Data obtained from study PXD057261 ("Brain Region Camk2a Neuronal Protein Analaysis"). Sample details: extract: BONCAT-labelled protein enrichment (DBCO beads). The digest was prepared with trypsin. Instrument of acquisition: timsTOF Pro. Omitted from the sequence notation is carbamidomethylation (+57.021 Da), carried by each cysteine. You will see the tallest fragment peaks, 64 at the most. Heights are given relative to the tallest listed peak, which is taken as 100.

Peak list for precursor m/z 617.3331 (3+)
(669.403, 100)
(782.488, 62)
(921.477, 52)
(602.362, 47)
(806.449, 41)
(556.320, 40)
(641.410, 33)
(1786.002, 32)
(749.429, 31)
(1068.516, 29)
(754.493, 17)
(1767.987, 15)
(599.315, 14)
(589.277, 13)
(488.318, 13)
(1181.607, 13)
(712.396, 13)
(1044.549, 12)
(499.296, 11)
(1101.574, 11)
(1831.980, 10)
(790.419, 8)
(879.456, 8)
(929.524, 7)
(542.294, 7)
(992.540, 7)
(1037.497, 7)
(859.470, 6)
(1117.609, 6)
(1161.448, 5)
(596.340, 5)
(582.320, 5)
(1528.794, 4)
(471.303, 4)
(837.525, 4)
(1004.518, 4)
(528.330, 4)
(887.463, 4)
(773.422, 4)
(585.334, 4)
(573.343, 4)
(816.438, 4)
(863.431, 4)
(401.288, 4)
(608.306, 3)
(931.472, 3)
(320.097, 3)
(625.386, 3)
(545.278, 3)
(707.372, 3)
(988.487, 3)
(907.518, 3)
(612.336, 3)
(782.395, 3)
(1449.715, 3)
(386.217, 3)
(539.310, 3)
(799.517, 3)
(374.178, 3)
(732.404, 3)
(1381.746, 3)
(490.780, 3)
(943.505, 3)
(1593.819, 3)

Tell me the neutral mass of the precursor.
Neutral mass: 1848.977 Da; formula: (m/z − 1.00728) × 3.

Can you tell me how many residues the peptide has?
16 residues long.

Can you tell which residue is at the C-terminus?
Arginine, written R.

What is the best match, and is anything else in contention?
RTQLGLLM(ox)DGFNSLLR
Assignment confidence: 0.99

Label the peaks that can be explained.
b3 (386.217) | y3 (401.288) | a4 (471.303) | y4 (488.318) | b4 (499.296) | b5 (556.320) | y5-NH3 (585.334) | y5 (602.362) | a6 (641.410) | b6 (669.403) | y6-NH3 (732.404) | y6 (749.429) | a7 (754.493) | b7 (782.488) | y7 (806.449) | y8 (921.477) | b8 (929.524) | y9-CH4SO (1004.518) | b9 (1044.549) | y9 (1068.516) | b10 (1101.574) | y10 (1181.607) | b13 (1449.715)
Probably co-isolated: PLPQGDVTALFLGPPGSGK, 3+, precursor 617.67. Ions: y6 (542.294) | y7 (599.315) | b6 (608.306) | b7 (707.372) | y8 (712.396) | y9 (859.470) | b9 (879.456) | b10 (992.540)